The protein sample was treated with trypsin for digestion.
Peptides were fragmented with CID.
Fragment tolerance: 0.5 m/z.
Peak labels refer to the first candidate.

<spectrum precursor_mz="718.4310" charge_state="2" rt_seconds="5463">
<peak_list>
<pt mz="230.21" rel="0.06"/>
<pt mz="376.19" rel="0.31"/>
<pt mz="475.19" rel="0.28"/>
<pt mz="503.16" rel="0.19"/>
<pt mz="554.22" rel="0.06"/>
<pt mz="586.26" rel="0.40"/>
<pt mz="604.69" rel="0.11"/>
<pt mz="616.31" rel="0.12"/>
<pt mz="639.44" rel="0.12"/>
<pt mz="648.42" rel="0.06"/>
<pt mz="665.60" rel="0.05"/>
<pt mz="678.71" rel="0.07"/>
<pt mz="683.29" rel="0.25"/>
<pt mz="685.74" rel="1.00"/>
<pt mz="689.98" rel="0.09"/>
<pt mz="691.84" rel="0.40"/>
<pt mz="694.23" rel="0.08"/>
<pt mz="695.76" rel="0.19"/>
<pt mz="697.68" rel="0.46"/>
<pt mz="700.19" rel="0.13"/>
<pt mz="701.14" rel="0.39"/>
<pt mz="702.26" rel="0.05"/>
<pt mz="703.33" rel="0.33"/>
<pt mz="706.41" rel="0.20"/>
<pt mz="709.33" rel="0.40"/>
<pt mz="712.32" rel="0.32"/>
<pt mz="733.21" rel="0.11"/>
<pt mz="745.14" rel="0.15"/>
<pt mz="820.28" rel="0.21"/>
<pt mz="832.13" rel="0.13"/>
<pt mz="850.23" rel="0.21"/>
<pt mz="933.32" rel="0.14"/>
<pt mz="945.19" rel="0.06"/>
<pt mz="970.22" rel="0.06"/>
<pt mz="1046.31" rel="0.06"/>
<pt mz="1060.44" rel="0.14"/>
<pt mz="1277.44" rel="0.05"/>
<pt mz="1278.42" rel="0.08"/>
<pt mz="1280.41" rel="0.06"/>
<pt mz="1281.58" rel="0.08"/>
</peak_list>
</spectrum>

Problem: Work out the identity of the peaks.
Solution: {"y1": 376.19, "y3": 586.26, "y4": 733.21, "y5": 820.28, "y6": 933.32, "b3": 503.16, "b4": 616.31, "b5": 703.33, "b6": 850.23, "b8": 1060.44, "b6-H2O": 832.13, "a3": 475.19, "precursor-H2O++": 709.33}

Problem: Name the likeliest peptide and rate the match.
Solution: (+229.16)-SGEISFPIK(+229.16)
Est. probability: 0.99
Could also be: none close

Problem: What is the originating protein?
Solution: Myocardin-related transcription factor B (Mrtfb, P59759), residues 901 to 909.

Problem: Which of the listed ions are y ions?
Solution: y1, y3, y4, y5 and y6.

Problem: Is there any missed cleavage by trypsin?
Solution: Count: 0.

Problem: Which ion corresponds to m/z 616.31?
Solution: The ion observed at m/z 616.31 is b4. It represents the first 4 residues (SGEI), charge 1+.